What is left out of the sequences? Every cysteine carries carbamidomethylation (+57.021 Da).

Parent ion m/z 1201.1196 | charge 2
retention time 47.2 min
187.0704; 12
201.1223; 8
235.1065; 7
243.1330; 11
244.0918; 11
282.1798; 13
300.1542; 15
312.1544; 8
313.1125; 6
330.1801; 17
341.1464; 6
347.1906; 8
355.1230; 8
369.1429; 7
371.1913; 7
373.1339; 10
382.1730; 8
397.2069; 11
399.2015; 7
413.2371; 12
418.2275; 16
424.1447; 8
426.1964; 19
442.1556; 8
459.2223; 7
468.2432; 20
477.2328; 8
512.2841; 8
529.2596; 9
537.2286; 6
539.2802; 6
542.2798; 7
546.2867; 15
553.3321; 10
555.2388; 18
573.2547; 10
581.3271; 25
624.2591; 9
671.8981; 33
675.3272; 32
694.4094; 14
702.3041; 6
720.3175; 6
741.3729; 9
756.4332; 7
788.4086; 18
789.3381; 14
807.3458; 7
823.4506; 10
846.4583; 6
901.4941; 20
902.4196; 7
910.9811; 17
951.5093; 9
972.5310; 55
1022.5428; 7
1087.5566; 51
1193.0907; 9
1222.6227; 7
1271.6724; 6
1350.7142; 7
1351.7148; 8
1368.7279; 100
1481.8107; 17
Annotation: [(347.1906, "y3"), (418.2275, "y4"), (546.2867, "y5"), (675.3272, "y6"), (788.4086, "y7"), (901.4941, "y8"), (972.5310, "y9"), (1087.5566, "y10"), (1271.6724, "y12"), (1368.7279, "y13"), (1481.8107, "y14"), (235.1065, "b2"), (477.2328, "b4"), (720.3175, "b7"), (807.3458, "b8"), (529.2596, "y5-NH3"), (1350.7142, "y13-H2O"), (1351.7148, "y13-NH3"), (330.1801, "b3-H2O"), (459.2223, "b4-H2O"), (702.3041, "b7-H2O"), (789.3381, "b8-H2O"), (902.4196, "b9-H2O"), (187.0704, "internal-EG"), (201.1223, "internal-SL"), (243.1330, "internal-LE"), (244.0918, "internal-EGG"), (282.1798, "internal-IPA"), (300.1542, "internal-LEG"), (371.1913, "internal-IEQ"), (373.1339, "internal-EGGE"), (397.2069, "internal-PALD"), (413.2371, "internal-LDAL"), (468.2432, "internal-PALDA"), (581.3271, "internal-PALDAL")]
ID: FSLEGGESIIPALDALIEQAAEK
How sure: near certain
Calculated monoisotopic mass: 2400.2424 Da | Precursor mass error: -7.4 ppm | Bond coverage: 15 of 22 | Protein: oxoglutarate dehydrogenase (succinyl-transferring) (kgd, A5FKI2) | Protein positions: 215-237 | Taxon: Flavobacterium johnsoniae | Precursor neutral mass: 2400.225 Da | Order taken from the database: F1-S2, L3-E4, G5-E7, A12-L13, A21-K23

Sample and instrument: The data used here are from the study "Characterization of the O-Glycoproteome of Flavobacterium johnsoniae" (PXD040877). The sample analysed here came from Flavobacterium johnsoniae UW101. Sample conditions: strain: UW101; material: soluble fraction; extract: SDS-PAGE gel bands, trypsin digest. Proteins were subjected to digestion with trypsin. The experiment used Orbitrap Fusion Lumos as its mass spectrometer.